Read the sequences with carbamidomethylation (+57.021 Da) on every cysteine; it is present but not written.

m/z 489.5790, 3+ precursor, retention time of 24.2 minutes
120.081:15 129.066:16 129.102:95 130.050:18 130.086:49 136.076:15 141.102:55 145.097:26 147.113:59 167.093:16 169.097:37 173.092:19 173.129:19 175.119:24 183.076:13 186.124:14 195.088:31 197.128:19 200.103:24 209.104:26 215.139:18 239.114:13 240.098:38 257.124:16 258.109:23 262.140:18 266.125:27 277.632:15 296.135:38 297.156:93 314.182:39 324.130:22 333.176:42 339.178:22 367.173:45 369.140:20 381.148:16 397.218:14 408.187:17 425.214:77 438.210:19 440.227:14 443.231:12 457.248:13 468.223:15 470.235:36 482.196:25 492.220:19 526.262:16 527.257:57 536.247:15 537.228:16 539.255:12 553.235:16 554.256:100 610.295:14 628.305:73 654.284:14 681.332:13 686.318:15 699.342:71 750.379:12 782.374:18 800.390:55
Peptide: PAQQELTATGHADK
ID confidence: 0.99
Chemical formula: C61H99N19O23
Monoisotopic mass: 1465.7161 Da
Precursor mass error: -0.6 ppm
Intensity explained: 77%
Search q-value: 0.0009
Protein's organism: Treponema denticola
Measured neutral mass: 1465.715 Da
Order not fixed by the main ion series: P1-A2
Matched peaks:
554.26 b5
129.10 y1-H2O
297.16 b3
425.21 b4
628.31 y6
699.34 y7
147.11 y1
527.26 y5
141.10 a2
800.39 y8
130.09 y1-NH3
367.17 ATGH internal
333.18 y3
296.14 TGH internal
240.10 QE-H2O internal
169.10 b2
470.24 y4
195.09 GH internal
266.13 GHA internal
145.10 TA-CO internal
209.10 HA internal
200.10 AQ internal
258.11 QE internal
324.13 HAD internal
197.13 LT-H2O internal
173.09 TA internal
215.14 LT internal
782.37 y8-H2O
262.14 y2
408.19 b4-NH3
537.23 b5-NH3
257.12 QQ internal
167.09 y3 2+
526.26 a5
536.25 b5-H2O
397.22 a4
610.30 y6-H2O
681.33 y7-H2O
750.38 b7-H2O

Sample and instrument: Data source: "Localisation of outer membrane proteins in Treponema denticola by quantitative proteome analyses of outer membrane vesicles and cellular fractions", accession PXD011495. The sample comes from Treponema denticola ATCC 35405. Recorded for this sample: strain: ATCC 35405. Peptides were generated by digestion with trypsin. The mass spectrometer used was Q Exactive, with HCD as the fragmentation method.